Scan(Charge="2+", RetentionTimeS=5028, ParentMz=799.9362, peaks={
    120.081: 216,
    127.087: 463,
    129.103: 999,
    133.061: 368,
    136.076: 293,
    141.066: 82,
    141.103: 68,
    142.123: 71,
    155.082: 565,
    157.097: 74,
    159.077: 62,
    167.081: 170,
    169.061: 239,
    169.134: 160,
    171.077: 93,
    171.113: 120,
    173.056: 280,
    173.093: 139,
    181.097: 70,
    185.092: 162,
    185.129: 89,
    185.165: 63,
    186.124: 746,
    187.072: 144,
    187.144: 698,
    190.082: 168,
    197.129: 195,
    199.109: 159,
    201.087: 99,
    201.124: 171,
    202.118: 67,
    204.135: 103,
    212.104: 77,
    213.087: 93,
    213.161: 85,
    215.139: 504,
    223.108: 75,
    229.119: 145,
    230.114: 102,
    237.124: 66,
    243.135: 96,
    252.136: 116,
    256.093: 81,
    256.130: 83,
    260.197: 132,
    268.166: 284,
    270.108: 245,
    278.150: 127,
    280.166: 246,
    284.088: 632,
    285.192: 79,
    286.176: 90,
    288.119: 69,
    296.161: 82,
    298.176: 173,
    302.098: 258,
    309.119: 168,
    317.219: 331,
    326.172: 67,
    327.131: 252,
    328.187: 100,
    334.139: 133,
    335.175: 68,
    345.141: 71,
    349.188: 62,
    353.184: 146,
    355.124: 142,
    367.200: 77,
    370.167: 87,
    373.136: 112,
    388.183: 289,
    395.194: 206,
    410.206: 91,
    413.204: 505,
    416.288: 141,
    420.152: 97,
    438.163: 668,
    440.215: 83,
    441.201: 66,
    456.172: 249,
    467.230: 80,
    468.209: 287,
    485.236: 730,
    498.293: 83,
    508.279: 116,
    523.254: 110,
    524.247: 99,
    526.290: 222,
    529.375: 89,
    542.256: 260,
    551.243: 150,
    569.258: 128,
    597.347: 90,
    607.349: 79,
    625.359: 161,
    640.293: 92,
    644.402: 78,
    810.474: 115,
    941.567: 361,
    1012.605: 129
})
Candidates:
1. EGDATLAPSLDLVGKI	near certain
Modifications: none | Share of listed intensity explained: 18% | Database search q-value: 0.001 | Neutral mass: 1597.858 Da | Order not shown by the fragments: E1-G2, T5-L6, P8-L10, K15-I16
Annotated peaks: 284.088 -> b3-18; 941.567 -> y9; 317.219 -> y3; 302.098 -> b3; 456.172 -> b5-18; 169.061 -> b2-18; 187.072 -> b2; 355.124 -> b4-18; 416.288 -> y4; 260.197 -> y2; 1012.605 -> y10; 569.258 -> b6-18; 373.136 -> b4; 640.293 -> b7-18; 529.375 -> y5; 498.293 -> y10-17(2+); 644.402 -> y6; 345.141 -> a4; 159.077 -> a2

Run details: The study's record names Aeromonas bestiarum and Aeromonas rivuli. Experimental condition: strain: DSM 13956; material: culture supernatant (secretome); medium: M9 minimal medium with amorphous chitin 0.5 g/L. The proteins were cleaved with trypsin. Peptides were fragmented with HCD and the spectra were recorded on Q Exactive HF.